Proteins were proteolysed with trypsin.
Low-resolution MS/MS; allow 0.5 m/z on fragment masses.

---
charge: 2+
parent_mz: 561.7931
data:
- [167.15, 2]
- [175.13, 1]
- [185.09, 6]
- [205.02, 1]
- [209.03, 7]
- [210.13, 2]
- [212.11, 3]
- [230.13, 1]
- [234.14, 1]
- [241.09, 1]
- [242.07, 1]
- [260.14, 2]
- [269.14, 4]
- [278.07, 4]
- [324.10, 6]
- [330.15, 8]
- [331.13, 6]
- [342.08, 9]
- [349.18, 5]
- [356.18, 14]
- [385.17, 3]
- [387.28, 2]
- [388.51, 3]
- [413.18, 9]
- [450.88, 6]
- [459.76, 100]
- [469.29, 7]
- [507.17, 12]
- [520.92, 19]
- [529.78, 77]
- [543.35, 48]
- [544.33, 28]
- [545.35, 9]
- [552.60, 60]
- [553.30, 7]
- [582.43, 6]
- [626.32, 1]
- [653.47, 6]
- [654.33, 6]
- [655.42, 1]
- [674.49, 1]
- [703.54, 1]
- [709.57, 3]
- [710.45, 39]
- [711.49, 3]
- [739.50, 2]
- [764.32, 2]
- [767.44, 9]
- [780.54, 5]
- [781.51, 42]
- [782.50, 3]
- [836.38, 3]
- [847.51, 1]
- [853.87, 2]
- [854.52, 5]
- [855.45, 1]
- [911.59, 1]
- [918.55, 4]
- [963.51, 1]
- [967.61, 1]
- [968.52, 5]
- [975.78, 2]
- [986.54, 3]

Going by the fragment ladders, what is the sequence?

The precursor ion (m/z 561.7931, charge 2+) has a neutral mass of 1121.572 Da.

The y ions, taken from the C-terminus, build up from water plus a proton (19.018):
y(n) 212.11: +193.09 = an unassigned stretch
y(n) 269.14: +57.03 = G
y(n) 356.18: +87.04 = S
y(n) 469.29: +113.11 = L/I
y(n) 582.43: +113.14 = L/I
y(n) 653.47: +71.04 = A
y(n) 710.45: +56.98 = G
y(n) 781.51: +71.06 = A
y(n) 918.55: +137.04 = H
From the last y ion up to MH+: 204.03 = a mass that would fit F + G, or G + M(+15.99)

b series read N-terminus first; origin at a proton (1.007):
b(n) 342.08: +341.07 = an unassigned stretch
b(n) 413.18: +71.10 = A
b(n) 654.33: +241.15 = a mass that would fit K/Q + L/I
b(n) 767.44: +113.11 = L/I
b(n) 854.52: +87.08 = S
b(n) 968.52: +114.00 = a gap consistent with N, or G + G
MH+ - H2O - last b ion: 136.05 = an unassigned stretch

Given the precursor mass, the b ion at 968.52 and the y ion at 212.11 break bonds that are 57.04 apart: G

These singly charged ions give only part of the sequence: (204.03 Da)HAGALLSGG(136.05 Da). Each L may be isoleucine.

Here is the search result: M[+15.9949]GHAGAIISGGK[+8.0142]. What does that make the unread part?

204.03 Da is M[+15.9949]G, whose residues add up to 204.057.
136.05 Da is K[+8.0142], whose residues add up to 136.109.
The whole peptide comes to 1121.574 Da, against 1121.572 measured.

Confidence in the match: secure
Identified fragments: y_10 2+ = 459.76 | prec-H2O 2+ = 552.60 | y_9 = 781.51 | y_8 = 710.45 | y_4 = 356.18 | b_8 = 767.44 | b_4 = 413.18 | b_3 = 342.08 | y_5 = 469.29 | b_7 = 654.33 | b_3-H2O = 324.10 | y_6 = 582.43 | y_7 = 653.47 | b_9 = 854.52 | b_11 = 968.52 | y_10 = 918.55 | y_3 = 269.14 | y_9 isotope = 782.50 | a_4 = 385.17 | y_2 = 212.11 | b_9-H2O = 836.38 | y_8 isotope = 711.49 | b_9 isotope = 855.45 | b_7 isotope = 655.42